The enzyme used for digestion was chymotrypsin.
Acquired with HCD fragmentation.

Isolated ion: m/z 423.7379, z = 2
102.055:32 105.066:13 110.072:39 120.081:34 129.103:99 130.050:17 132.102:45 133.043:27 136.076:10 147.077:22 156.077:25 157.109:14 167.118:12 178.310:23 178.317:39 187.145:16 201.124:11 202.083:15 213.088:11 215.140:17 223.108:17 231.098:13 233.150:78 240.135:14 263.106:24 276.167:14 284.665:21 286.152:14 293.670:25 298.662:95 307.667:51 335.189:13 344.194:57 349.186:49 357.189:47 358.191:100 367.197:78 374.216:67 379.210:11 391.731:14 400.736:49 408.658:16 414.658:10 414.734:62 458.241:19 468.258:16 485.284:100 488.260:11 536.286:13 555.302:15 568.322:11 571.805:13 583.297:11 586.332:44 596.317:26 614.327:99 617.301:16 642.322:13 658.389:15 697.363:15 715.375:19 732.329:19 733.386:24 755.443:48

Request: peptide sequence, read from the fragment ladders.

The precursor at m/z 423.7379 with charge 2+ has a neutral mass of 845.461 Da.

Starting from a proton (1.007), the b series reads from the N-terminus:
b2 286.152: +285.145 = a gap (could be E + R, or V + W, in either order)
b3 357.189: +71.037 = A
b4 485.284: +128.095 = K
b5 614.327: +129.043 = E
b6 715.375: +101.048 = T
(MH+ - H2O) less the final b ion: 113.08 = L/I

Combined: (285.145 Da)AKETL. These steps give only the mass of each gap. Leu and Ile weigh the same, so both are written L.

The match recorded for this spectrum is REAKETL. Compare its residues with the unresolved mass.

Gap 285.145 -> RE (285.144)
The peptide's calculated mass is 845.461 Da.

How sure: near certain
Interpreted peaks: 102.055 is imm E, 132.102 is y1+, 213.088 is int ET-H2O, 215.140 is y2-H2O+, 231.098 is int ET, 233.150 is y2+, 286.152 is b2+, 298.662 is b5-H2O++, 307.667 is b5++, 349.186 is b6-H2O++, 357.189 is b3+, 358.191 is b6++, 414.734 is precursor-H2O++, 468.258 is b4-NH3+, 485.284 is b4+, 586.332 is a5+, 596.317 is b5-H2O+, 614.327 is b5+, 697.363 is b6-H2O+, 715.375 is b6+